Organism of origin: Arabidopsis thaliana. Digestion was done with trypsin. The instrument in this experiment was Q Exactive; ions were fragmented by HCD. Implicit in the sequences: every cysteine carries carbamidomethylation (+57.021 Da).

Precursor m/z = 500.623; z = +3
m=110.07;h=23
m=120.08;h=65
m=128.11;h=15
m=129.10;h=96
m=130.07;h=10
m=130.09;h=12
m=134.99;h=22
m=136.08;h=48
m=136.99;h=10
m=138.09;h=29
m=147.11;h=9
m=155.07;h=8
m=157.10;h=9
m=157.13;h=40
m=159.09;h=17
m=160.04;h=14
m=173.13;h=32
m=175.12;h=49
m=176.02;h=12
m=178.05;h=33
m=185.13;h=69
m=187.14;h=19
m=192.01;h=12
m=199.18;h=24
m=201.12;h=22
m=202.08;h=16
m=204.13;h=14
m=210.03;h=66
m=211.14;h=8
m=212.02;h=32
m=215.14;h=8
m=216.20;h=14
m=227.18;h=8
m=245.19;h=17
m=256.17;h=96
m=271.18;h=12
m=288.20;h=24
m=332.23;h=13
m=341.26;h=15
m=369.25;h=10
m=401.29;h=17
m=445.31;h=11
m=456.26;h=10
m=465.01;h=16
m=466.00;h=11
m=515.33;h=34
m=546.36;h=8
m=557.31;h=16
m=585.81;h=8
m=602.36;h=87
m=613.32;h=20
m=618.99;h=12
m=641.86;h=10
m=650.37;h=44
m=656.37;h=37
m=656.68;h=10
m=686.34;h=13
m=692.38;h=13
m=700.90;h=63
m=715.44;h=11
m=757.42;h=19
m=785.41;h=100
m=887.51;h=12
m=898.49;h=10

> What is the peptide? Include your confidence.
{"VTIRADEISNIIR": "99%"}

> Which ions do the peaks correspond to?
a2	173.13
y1	175.12
b2	201.12
b5^2	271.18
y2	288.20
y3	401.29
int(IRAD)	456.26
y4	515.33
y5	602.36
y11-NH3^2	641.86
y11^2	650.37
b6	656.37
y12-NH3^2	692.38
y12^2	700.90
y6	715.44
a7	757.42
b7	785.41

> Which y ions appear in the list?
y1, y2, y3, y4, y5, y6, y11 and y12.

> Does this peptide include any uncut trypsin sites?
Missed sites: 1, after R4.

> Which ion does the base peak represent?
m/z 785.41 is assigned as b7, that is, the first 7 residues (VTIRADE), charge 1+.